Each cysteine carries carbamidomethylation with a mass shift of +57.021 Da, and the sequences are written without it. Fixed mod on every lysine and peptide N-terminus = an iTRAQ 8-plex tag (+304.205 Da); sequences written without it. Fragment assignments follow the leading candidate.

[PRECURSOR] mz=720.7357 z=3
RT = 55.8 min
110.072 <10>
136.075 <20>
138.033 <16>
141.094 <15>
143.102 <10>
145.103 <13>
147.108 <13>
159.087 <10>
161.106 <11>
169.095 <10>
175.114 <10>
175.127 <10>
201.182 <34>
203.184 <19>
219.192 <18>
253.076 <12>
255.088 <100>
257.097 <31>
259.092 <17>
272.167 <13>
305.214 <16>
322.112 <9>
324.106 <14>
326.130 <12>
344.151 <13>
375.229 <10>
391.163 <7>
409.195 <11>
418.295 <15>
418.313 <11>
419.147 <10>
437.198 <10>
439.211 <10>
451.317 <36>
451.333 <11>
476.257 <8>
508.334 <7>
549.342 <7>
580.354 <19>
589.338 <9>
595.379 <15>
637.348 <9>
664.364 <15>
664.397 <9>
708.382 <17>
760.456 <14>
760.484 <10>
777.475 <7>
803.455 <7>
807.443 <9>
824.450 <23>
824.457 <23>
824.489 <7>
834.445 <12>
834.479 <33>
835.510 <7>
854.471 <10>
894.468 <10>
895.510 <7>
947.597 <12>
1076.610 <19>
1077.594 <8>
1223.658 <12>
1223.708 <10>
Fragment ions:
whole tag: 305.214
b1: 418.295
y1: 451.317
b2: 549.342
y2: 580.354
b3: 664.364
y4-CH4SO: 760.456
y4: 824.450
b5: 834.479
b7: 1076.610
b8: 1223.658
Putative peptide: LMDLGLEFIPM[Oxidation]EK
Confidence: 0.99
Not ruled out: none
Modified residues: oxidation on M11
Molecular formula: C84[13C]14H162N20[15N]2O27S2
Calculated monoisotopic mass: 2159.1832 Da
Share of listed intensity explained: 22%
Bond coverage: 9 of 12
Neutral mass: 2159.185 Da
Stretches of unproven order: L4-G5, L6-E7, P10-M11

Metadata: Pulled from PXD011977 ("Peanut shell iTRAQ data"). Organism: Arachis hypogaea. Recorded for this sample: run type: fraction series; material: shell; extract: high-pH reversed-phase peptide fraction; itraq channels: mixed treatment conditions. The protease used was trypsin. MS used: TripleTOF 5600.